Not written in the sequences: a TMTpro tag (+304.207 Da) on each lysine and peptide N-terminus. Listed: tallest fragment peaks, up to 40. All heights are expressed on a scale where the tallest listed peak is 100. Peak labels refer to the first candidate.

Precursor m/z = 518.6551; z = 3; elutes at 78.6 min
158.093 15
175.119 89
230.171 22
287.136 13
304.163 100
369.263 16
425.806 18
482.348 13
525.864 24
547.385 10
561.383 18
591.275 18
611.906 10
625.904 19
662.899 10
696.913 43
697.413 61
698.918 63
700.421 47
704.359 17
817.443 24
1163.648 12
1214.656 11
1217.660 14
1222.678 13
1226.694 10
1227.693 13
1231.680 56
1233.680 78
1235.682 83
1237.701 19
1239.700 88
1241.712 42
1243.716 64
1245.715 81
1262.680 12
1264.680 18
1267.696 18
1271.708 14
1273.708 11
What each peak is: y1-NH3 158.09 | y1 175.12 | y2-NH3 287.14 | y2 304.16 | b1++ 369.26 | b2++ 425.81 | b3++ 482.35 | b4++ 525.86 | b5++ 561.38 | y5 591.28 | b6++ 625.90 | y6 704.36 | y7 817.44
Peptide: KLLSAEER (0.99)
Chemical formula: C56[13C]14H122N14[15N]4O20; Theoretical neutral mass: 1552.9434 Da; Precursor error: +0.1 ppm; Residues the ladder does not order: none

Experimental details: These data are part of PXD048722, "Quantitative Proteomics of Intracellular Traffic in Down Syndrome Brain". Derived from Mus musculus. Sample details: strain: Ts65Dn x B6C3F1 offspring; material: cerebral cortex synaptic fraction; extract: Triton-insoluble synaptic fraction. Digestion of the proteins employed trypsin. Tandem mass spectra were obtained on Orbitrap Fusion.